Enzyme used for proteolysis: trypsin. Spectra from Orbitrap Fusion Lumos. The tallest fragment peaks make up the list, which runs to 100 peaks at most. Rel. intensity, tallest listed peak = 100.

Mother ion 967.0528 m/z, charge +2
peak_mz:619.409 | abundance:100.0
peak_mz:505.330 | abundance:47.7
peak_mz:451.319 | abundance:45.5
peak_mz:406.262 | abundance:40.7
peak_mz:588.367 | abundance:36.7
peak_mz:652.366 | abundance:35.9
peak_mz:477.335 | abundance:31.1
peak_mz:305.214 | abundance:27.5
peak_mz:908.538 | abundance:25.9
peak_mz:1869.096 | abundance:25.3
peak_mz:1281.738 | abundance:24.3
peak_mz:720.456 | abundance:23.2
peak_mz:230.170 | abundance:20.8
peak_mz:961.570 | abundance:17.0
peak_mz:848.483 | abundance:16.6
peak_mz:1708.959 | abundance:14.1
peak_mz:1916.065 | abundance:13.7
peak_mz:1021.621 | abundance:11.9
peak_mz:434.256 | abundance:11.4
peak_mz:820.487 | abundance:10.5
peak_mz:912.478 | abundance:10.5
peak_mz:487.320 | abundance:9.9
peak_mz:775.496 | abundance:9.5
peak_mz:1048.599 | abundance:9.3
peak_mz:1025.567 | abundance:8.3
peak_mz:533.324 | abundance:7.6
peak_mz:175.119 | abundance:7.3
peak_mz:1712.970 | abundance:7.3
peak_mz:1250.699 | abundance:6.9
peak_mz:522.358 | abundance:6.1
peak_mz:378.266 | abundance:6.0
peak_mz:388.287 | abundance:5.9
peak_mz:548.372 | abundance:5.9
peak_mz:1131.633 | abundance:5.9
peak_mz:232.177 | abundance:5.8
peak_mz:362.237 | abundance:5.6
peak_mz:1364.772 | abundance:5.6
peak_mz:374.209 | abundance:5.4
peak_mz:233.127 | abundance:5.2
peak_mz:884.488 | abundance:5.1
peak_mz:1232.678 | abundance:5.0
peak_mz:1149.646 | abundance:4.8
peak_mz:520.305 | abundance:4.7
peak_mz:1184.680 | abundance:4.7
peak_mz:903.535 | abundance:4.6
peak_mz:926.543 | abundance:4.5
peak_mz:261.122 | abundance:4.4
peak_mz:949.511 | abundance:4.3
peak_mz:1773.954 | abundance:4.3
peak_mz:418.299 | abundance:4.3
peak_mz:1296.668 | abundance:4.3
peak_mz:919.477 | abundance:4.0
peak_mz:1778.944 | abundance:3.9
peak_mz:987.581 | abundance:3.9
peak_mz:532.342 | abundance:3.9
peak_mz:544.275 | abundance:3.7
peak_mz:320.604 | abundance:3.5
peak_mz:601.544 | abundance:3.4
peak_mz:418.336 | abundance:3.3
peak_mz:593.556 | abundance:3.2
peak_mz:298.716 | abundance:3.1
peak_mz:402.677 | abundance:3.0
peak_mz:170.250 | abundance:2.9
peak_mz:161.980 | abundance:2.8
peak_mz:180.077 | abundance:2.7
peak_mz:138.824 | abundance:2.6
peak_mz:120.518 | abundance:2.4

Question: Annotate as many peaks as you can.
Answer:
451.32  y1 +K[+304.2071]
522.36  y2 +A
619.41  y3 +P
720.46  y4 +T
908.54  y6 +ST
1021.62  y7 +I
1184.68  y8 +Y
1281.74  y9 +P
406.26  b1 +[+304.2071]-T
505.33  b2 +V
652.37  b3 +M[+15.9949]
912.48  b5 +PY
1025.57  b6 +I
1364.77  y10-64
487.32  b2-18
588.37  b3-64
848.48  b5-64
961.57  b6-64
1048.60  b7-64
1149.65  b8-64
1250.70  b9-64
378.27  a1
477.34  a2
884.49  a5
233.13  int. PY-28
261.12  int. PY
374.21  int. PYI
305.21  cleaved tag

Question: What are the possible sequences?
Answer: [+304.2071]-TVM[+15.9949]PYISTTPAK[+304.2071]
P(correct): 99%

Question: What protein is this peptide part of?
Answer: Integrin beta-1 (Itgb1, P09055), residues 191 to 202.

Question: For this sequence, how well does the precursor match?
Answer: The computed m/z is 967.0516; the error is therefore +1.2 ppm.

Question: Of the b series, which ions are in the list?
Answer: b1, b2, b3, b5 and b6.